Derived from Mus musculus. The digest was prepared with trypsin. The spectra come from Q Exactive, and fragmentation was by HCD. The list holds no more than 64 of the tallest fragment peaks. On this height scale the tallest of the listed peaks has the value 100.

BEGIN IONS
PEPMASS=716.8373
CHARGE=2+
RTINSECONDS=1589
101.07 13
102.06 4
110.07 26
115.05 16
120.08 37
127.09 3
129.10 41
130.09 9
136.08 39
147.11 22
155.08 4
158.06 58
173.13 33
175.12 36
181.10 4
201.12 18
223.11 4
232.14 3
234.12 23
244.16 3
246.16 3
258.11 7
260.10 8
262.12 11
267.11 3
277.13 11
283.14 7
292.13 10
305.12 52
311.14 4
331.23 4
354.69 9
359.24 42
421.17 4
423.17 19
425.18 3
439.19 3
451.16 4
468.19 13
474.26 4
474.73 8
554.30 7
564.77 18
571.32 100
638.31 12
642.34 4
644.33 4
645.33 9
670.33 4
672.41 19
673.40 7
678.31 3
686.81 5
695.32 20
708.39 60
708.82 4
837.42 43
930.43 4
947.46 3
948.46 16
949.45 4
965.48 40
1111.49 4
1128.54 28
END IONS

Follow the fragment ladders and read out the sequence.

With m/z 716.8373 and charge 2+, the precursor has a neutral mass of 1431.660 Da.

The y ions, taken from the C-terminus, build up from water plus a proton (19.018):
y1 175.12: +156.10 = R
y2 246.16: +71.04 = A
y3 359.24: +113.08 = L/I
y4 474.26: +115.02 = D
y5 571.32: +97.06 = P
y6 708.39: +137.07 = H
y7 837.42: +129.03 = E
y8 965.48: +128.06 = Q
y9 1128.54: +163.06 = Y
Remainder from the last y ion to MH+: 304.13 = an open gap

b ions: N-terminus first, starting mass one proton (1.007):
b1 158.06: +157.05 = N with the terminal +43.01
b2 305.12: +147.06 = F
b3 468.19: +163.07 = Y

The spectrum matches [Carbamyl]-NFYQEHPDLAR, whose calculated mass is 1431.653 Da. These steps cannot tell L from I.

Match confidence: good
Ions assigned: 101.07 = imm(Q), 102.06 = imm(E), 110.07 = imm(H), 120.08 = imm(F), 136.08 = imm(Y), 158.06 = b(1), 175.12 = y(1), 246.16 = y(2), 258.11 = int. QE, 267.11 = int. EH, 277.13 = a(2), 283.14 = int. FY-CO, 292.13 = int. YQ, 305.12 = b(2), 311.14 = int. FY, 354.69 = y(6)^2+, 359.24 = y(3), 421.17 = int. YQE, 423.17 = b(6)-NH3^2+, 439.19 = int. FYQ, 451.16 = b(3)-NH3, 468.19 = b(3), 474.26 = y(4), 474.73 = y(8)-NH3^2+, 554.30 = y(5)-NH3, 564.77 = y(9)^2+, 571.32 = y(5), 638.31 = y(10)^2+, 708.39 = y(6), 837.42 = y(7), 947.46 = y(8)-H2O, 948.46 = y(8)-NH3, 965.48 = y(8), 1128.54 = y(9)